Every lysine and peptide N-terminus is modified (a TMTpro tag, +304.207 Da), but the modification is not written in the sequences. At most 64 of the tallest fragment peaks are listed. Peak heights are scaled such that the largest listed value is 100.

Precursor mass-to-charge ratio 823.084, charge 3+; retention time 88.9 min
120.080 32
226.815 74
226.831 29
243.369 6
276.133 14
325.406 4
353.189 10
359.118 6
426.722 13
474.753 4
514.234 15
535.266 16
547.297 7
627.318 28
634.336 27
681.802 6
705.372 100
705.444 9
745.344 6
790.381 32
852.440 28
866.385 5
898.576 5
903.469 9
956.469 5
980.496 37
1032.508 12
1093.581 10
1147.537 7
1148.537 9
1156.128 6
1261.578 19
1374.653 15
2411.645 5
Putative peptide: DDVAFQIINDELYLD[Dehydrated]GNAR
ID confidence: strong, 85%
Modifications: dehydration on D15 | Explained intensity: 68% | Cleavages seen: 13 of 18 | Neutral mass: 2466.230 Da | Stretches of unproven order: D1-D2, D15-R19
Peak annotations: y5 (514.23); y6 (627.32); y7 (790.38); y8 (903.47); y9 (1032.51); y10 (1147.54); y11 (1261.58); y12 (1374.65); b2 (535.27); b3 (634.34); b4 (705.37); b5 (852.44); b6 (980.50); b7 (1093.58); int(FQ) (276.13); int(NDE) (359.12); F immonium (120.08); y10 13C (1148.54)

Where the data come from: Proteins were cut into peptides with trypsin. The instrument in this experiment was Orbitrap Fusion Lumos.